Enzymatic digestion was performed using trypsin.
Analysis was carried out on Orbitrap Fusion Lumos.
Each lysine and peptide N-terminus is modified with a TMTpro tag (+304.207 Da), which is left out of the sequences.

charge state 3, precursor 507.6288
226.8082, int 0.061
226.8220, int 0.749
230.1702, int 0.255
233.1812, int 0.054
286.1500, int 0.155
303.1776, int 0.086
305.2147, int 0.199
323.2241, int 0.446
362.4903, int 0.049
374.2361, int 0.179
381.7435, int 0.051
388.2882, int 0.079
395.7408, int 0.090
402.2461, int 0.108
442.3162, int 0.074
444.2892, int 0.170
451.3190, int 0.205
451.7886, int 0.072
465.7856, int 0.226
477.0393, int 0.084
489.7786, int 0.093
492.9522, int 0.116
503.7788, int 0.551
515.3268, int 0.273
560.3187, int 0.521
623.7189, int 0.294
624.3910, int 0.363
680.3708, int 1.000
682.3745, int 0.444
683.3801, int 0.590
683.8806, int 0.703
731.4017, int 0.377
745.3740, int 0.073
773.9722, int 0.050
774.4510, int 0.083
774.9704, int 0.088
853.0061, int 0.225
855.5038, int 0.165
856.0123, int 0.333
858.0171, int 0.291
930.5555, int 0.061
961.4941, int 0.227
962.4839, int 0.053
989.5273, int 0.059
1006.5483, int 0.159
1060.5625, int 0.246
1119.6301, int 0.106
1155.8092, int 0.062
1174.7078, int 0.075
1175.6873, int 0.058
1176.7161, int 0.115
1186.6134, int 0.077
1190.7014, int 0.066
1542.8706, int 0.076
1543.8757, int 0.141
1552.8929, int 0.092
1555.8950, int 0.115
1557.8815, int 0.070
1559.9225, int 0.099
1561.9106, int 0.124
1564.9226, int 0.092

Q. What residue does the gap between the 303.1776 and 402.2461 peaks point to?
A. The interval measures 99.0685 and matches valine (V), residue mass 99.0684.

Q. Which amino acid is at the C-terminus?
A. That is arginine (R).

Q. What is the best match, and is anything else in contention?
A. RVTESELVQR
Match confidence: very high
Alternatives: none found

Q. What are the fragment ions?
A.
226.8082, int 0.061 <none>
226.8220, int 0.749 <none>
230.1702, int 0.255 <none>
233.1812, int 0.054 <none>
286.1500, int 0.155 <y2-NH3>
303.1776, int 0.086 <y2>
305.2147, int 0.199 <intact tag>
323.2241, int 0.446 <none>
362.4903, int 0.049 <none>
374.2361, int 0.179 <none>
381.7435, int 0.051 <none>
388.2882, int 0.079 <none>
395.7408, int 0.090 <b4^2>
402.2461, int 0.108 <y3>
442.3162, int 0.074 <none>
444.2892, int 0.170 <none>
451.3190, int 0.205 <none>
451.7886, int 0.072 <none>
465.7856, int 0.226 <none>
477.0393, int 0.084 <none>
489.7786, int 0.093 <none>
492.9522, int 0.116 <none>
503.7788, int 0.551 <b6^2>
515.3268, int 0.273 <y4>
560.3187, int 0.521 <b7^2>
623.7189, int 0.294 <none>
624.3910, int 0.363 <none>
680.3708, int 1.000 <none>
682.3745, int 0.444 <none>
683.3801, int 0.590 <none>
683.8806, int 0.703 <none>
731.4017, int 0.377 <y6>
745.3740, int 0.073 <none>
773.9722, int 0.050 <none>
774.4510, int 0.083 <none>
774.9704, int 0.088 <none>
853.0061, int 0.225 <none>
855.5038, int 0.165 <none>
856.0123, int 0.333 <none>
858.0171, int 0.291 <none>
930.5555, int 0.061 <none>
961.4941, int 0.227 <y8>
962.4839, int 0.053 <none>
989.5273, int 0.059 <b6-NH3>
1006.5483, int 0.159 <b6>
1060.5625, int 0.246 <y9>
1119.6301, int 0.106 <b7>
1155.8092, int 0.062 <none>
1174.7078, int 0.075 <none>
1175.6873, int 0.058 <none>
1176.7161, int 0.115 <none>
1186.6134, int 0.077 <none>
1190.7014, int 0.066 <none>
1542.8706, int 0.076 <none>
1543.8757, int 0.141 <none>
1552.8929, int 0.092 <none>
1555.8950, int 0.115 <none>
1557.8815, int 0.070 <none>
1559.9225, int 0.099 <none>
1561.9106, int 0.124 <none>
1564.9226, int 0.092 <none>

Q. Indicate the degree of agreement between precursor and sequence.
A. With a calculated m/z of 507.6287, the error comes to +0.2 ppm.